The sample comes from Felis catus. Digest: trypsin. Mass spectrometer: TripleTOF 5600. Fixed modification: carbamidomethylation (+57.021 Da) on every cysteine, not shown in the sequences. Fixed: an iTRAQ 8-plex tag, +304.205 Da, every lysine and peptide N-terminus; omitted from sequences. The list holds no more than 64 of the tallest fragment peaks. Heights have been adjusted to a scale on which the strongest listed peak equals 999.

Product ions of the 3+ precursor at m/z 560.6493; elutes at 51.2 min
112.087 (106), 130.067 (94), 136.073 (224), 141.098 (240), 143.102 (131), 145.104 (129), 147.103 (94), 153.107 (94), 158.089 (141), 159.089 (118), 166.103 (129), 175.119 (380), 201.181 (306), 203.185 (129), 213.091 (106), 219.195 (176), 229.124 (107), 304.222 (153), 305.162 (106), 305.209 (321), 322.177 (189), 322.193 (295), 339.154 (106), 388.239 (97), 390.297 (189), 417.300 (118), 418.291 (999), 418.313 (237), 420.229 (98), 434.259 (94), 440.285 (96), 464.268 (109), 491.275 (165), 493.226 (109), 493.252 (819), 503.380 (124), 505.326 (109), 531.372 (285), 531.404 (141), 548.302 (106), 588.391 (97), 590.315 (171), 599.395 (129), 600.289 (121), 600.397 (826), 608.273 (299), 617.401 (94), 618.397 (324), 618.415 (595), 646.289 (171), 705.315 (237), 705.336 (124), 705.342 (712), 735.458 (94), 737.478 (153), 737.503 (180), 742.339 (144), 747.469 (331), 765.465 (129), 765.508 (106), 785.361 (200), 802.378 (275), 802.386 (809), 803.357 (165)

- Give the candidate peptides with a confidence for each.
  ILSFIPPDGNFR
Confidence: 99%

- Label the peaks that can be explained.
  112.087 Imm-R-NH3 | 175.119 y1+ | 305.162 y2-NH3+ | 322.193 y2+ | 390.297 a1+ | 418.291 b1+ | 493.252 y4+ | 503.380 a2+ | 531.372 b2+ | 600.397 b3-H2O+ | 608.273 y5+ | 618.415 b3+ | 705.336 y6+ | 747.469 b4-H2O+ | 785.361 y7-NH3+ | 802.386 y7+

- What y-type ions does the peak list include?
  y1, y2, y4, y5, y6 and y7.

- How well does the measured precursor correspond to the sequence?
  With a calculated m/z of 560.6523, the error comes to -5.3 ppm.